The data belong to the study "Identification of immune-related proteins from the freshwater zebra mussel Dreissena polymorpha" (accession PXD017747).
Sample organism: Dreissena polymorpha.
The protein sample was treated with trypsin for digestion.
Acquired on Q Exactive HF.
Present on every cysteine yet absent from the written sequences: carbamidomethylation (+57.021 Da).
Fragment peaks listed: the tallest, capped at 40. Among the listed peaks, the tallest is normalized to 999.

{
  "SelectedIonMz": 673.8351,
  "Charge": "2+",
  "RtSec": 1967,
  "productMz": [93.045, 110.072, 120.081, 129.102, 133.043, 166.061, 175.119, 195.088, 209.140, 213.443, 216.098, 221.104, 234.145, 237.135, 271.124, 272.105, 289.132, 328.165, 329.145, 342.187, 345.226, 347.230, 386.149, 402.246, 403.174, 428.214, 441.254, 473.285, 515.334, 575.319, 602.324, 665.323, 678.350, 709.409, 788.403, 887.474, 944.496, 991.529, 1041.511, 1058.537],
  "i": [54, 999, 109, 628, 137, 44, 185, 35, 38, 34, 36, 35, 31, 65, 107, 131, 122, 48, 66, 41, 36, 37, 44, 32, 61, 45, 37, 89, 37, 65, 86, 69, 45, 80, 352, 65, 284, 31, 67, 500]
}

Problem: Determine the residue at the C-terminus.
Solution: R (arginine).

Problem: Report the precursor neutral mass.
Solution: Computed: 1345.656 Da. Method: (m/z − 1.00728) × 2.

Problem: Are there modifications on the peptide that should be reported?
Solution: No, there is none to report.

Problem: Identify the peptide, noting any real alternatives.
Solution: CKNGVWEQAVR
Reliability: high
Could also be: nothing close

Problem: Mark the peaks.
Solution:
| m/z | ion |
|---|---|
| 1058.537 | y9 |
| 788.403 | y6 |
| 944.496 | y8 |
| 175.119 | y1 |
| 133.043 | a1 |
| 272.105 | b2-NH3 |
| 289.132 | b2 |
| 271.124 | b2-H2O |
| 473.285 | y4 |
| 602.324 | y5 |
| 665.323 | prec-NH3^2 |
| 1041.511 | y9-NH3 |
| 329.145 | internal EQA |
| 887.474 | y7 |
| 403.174 | b3 |
| 428.214 | internal EQAV |
| 386.149 | b3-NH3 |
| 345.226 | y3 |

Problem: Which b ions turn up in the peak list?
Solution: b2 and b3.